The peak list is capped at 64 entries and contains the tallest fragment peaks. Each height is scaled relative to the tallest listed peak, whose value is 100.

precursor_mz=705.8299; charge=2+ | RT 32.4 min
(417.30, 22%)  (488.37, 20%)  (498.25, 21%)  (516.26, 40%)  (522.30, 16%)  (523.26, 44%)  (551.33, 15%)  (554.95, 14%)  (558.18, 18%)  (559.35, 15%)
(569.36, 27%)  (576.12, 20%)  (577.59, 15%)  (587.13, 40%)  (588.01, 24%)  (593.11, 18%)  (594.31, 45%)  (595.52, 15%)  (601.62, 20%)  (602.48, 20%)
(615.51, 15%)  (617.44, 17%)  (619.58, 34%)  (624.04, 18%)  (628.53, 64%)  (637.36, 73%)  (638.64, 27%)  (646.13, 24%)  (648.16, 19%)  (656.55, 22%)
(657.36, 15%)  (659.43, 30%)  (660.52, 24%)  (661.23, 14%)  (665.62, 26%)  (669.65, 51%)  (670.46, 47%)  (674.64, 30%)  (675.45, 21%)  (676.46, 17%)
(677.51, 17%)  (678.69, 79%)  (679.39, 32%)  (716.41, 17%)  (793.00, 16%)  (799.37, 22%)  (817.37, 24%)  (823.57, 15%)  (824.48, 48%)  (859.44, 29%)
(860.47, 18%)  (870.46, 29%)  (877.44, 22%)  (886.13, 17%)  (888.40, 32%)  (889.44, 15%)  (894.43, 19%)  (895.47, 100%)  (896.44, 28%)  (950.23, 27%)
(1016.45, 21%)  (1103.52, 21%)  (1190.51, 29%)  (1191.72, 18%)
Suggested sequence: TAEDVAETAKSSTT [near certain, 99%]
Modified residues: none
Precursor mass error: -4.9 ppm
Intensity explained: 35%
Identified fragments: 417.30 b4; 498.25 b5-H2O; 516.26 b5; 523.26 y5; 587.13 b6; 594.31 y6; 716.41 b7; 799.37 b8-H2O; 817.37 b8; 824.48 y8; 870.46 b9-H2O; 877.44 y9-H2O; 888.40 b9; 889.44 b9 isotope; 895.47 y9; 896.44 y9 isotope; 1016.45 b10; 1103.52 b11; 1190.51 b12

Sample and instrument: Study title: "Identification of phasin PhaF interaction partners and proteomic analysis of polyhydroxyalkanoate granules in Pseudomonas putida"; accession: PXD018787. The sample was obtained from Pseudomonas putida KT2440. The sample: strain: KT2440; material: soluble cell lysate, Ni-Sepharose eluate; treatment: His6-PhaF bait pull-down; medium: M63 nitrogen-limited minimal medium with 15 mM sodium octanoate; time: 24 hours; extract: Ni-Sepharose affinity elution. The protease used was trypsin. Precursors were fragmented using CID; instrument: LTQ Orbitrap Velos. Fragment masses are of low resolution, good to about 0.5 m/z.